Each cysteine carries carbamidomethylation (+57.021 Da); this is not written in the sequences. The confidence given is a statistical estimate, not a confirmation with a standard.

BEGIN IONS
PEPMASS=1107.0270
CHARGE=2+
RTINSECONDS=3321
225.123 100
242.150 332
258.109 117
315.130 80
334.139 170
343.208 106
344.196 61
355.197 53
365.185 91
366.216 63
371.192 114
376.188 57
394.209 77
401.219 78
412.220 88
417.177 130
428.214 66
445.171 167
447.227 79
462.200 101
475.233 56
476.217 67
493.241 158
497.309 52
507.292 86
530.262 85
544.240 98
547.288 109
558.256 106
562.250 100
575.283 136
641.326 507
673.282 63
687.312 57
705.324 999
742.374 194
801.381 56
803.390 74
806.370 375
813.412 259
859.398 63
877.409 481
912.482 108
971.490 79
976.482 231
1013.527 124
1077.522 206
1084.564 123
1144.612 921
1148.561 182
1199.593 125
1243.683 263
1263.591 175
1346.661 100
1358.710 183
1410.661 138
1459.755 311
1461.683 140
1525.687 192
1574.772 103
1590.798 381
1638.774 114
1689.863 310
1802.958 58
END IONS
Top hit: IQEGFLDFDATVATPDQM(+15.99)AK
Match confidence: secure, 99%
Modifications: oxidation on M18
Calculated mass: 2212.0358 Da
Intensity explained: 65%
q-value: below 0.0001
Protein match: Large ribosomal subunit protein uL1 (rplA, Q0RRT5)
Residues: 103-122
Protein's organism: Frankia alni
Order not shown by the fragments: I1-Q2, P15-D16, M18-K20
Identified fragments:
ion	m/z
y6	705.324
y6-CH4SO	641.326
y8	877.409
y7	806.370
b2	242.150
y8-CH4SO	813.412
y9	976.482
y10	1077.522
y7-CH4SO	742.374
y14	1525.687
y11	1148.561
y12	1263.591
int. EGF	334.139
y4	493.241
y14-CH4SO	1461.683
y13	1410.661
b5	575.283
y12-CH4SO	1199.593
y10-CH4SO	1013.527
y11-CH4SO	1084.564
int. QE	258.109
y15	1638.774
b3	371.192
a5	547.288
y9-CH4SO	912.482
b5-NH3	558.256
y15-CH4SO	1574.772
int. QEGF	462.200
b2-NH3	225.123
y13-CH4SO	1346.661
y3	365.185
y10-H2O²⁺	530.262
int. QEG	315.130
int. EGFL	447.227
b7	803.390
y4-NH3	476.217
b4	428.214
y8-H2O	859.398
y6-H2O	687.312
int. FLD	376.188
y4-H2O	475.233
Likely co-fragmented peptide: IGPGSIVMTDVPAGSTVFAAPAR/2 at m/z 1107.59, with y3 343.208, b5 412.220, b10 971.490, y12 1144.612, y13 1243.683, y14 1358.710, y15 1459.755, y16 1590.798, y17 1689.863, y18 1802.958

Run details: Sample species: Frankia alni ACN14a. Conditions of this sample: strain: ACN14a. Digestion: trypsin. Measurements were performed with Q Exactive as the instrument.